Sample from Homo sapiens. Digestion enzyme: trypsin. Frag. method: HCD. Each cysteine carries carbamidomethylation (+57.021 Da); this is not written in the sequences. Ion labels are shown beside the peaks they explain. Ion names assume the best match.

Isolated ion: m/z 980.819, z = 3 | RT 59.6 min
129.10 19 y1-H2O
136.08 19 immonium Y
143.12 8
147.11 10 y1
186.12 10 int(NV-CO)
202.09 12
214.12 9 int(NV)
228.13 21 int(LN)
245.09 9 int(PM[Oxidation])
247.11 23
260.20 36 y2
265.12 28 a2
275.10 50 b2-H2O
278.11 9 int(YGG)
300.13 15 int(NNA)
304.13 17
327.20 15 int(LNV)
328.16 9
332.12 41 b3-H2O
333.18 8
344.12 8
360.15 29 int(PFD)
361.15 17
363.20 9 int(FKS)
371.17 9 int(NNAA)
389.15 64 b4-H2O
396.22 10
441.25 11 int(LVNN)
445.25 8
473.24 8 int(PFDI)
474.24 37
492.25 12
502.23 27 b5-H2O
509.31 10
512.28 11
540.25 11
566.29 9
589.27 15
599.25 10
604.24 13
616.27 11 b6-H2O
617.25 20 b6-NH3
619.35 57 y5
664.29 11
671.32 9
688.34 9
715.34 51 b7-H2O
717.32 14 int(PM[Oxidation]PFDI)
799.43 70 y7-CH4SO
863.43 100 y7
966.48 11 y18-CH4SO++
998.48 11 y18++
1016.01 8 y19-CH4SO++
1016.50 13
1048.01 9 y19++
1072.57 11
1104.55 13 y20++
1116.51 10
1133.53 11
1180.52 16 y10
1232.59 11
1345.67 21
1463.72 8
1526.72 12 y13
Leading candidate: EYGGLNVLVNNAAVAFKSDDPM[Oxidation]PFDIK, fairly high, 90%
Modified residues: oxidation on M22
Monoisotopic mass: 2939.4375 Da
Protein match: Carbonyl reductase [NADPH] 3 (CBR3, O75828)
Residues: 80-106
Protein's organism: Homo sapiens